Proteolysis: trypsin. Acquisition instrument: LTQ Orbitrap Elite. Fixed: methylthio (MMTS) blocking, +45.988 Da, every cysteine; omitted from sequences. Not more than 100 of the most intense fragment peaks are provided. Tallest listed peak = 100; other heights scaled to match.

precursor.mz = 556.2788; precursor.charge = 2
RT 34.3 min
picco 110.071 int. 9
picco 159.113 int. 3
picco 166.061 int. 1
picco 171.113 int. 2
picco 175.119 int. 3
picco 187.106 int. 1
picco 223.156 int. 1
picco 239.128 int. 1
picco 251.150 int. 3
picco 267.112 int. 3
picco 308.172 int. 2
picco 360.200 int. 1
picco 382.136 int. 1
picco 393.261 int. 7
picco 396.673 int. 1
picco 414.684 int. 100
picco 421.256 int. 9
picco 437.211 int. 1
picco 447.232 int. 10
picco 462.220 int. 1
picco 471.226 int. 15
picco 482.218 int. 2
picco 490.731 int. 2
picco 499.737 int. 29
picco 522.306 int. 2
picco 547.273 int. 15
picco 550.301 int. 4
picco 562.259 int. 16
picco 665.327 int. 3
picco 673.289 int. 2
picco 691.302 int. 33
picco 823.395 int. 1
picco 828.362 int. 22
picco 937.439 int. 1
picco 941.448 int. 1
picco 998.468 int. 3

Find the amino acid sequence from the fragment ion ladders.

With m/z 556.2788 and charge 2+, the precursor has a neutral mass of 1110.543 Da.

The y ladder begins at 19.018 (water plus a proton) and is read from the C-terminus:
y1 175.119: +156.101 = R
y3 360.200: +185.081 = a gap, perhaps A + N, or G + Q
y4 447.232: +87.032 = S
y5 562.259: +115.027 = D
y6 691.302: +129.043 = E
y7 828.362: +137.060 = H
y8 941.448: +113.086 = L/I
y9 998.468: +57.020 = G
From the final y ion to the whole peptide (MH+): 113.08 = L/I

b-ion series, N-terminus onward, starting at 1.007 (a proton):
b2 171.113: +170.106 = a gap, perhaps A + V, or G + L/I
b4 421.256: +250.143 = a gap, perhaps H + L/I
b5 550.301: +129.045 = E
b6 665.327: +115.026 = D
b8 823.395: +158.068 = a gap, perhaps A + S, or G + T
b9 937.439: +114.044 = N
Taking water and the last b ion from MH+ leaves 156.10 = R

Joining the ladders at b 823.395 and y 360.200: 71.04 = A

LGIHEDSANR matches; calculated mass 1110.542 Da. These steps cannot tell L from I.

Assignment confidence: 99%
Interpreted peaks:
175.119 → y1
360.200 → y3
447.232 → y4
562.259 → y5
691.302 → y6
828.362 → y7
414.684 → y7(2+)
941.448 → y8
471.226 → y8(2+)
998.468 → y9
499.737 → y9(2+)
171.113 → b2
421.256 → b4
550.301 → b5
665.327 → b6
823.395 → b8
937.439 → b9
673.289 → y6-H2O
462.220 → y8-H2O(2+)
490.731 → y9-H2O(2+)
393.261 → a4
522.306 → a5
547.273 → p-H2O(2+)
223.156 → int IH-CO
251.150 → int IH
308.172 → int GIH
382.136 → int HED
110.071 → Imm-H